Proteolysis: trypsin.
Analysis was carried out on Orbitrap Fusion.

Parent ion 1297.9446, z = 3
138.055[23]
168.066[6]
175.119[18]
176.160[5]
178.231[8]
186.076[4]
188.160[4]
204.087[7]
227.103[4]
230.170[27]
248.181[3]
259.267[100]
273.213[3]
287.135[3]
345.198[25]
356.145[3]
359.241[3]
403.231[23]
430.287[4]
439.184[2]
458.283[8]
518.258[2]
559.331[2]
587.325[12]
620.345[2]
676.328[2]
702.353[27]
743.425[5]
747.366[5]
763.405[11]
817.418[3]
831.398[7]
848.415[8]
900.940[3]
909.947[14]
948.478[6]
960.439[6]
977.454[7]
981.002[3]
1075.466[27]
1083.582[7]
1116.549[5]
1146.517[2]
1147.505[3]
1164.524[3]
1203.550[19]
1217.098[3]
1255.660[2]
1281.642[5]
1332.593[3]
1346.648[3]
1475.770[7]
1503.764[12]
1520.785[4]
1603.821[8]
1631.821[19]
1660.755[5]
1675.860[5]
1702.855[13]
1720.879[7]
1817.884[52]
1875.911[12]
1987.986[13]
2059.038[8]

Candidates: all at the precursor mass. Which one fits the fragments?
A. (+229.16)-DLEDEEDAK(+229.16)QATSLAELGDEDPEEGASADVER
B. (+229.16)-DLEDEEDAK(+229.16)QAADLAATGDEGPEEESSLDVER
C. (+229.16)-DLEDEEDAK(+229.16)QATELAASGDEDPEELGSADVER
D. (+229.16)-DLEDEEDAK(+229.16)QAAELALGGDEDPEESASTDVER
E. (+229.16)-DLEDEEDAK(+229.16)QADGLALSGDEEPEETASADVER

E. Count of matched b and y ions: 16 for A, 14 for B, 15 for C, 14 for D and 22 for E.

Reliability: 0.99
Identified fragments: 175.119 (y1), 227.103 (internal EP), 230.170 (intact tag), 287.135 (y2-NH3), 345.198 (b1), 356.145 (internal EEP), 403.231 (y3), 430.287 (a2), 458.283 (b2), 518.258 (y4), 559.331 (a3), 587.325 (b3), 676.328 (y6), 702.353 (b4), 747.366 (y7), 831.398 (b5), 848.415 (y8), 900.940 (b12-NH3^2), 960.439 (b6), 977.454 (y9), 1075.466 (b7), 1203.550 (y11), 1332.593 (y12), 1475.770 (a9), 1503.764 (b9), 1603.821 (a10), 1631.821 (b10), 1702.855 (b11), 1817.884 (b12), 1987.986 (b14), 2059.038 (b15)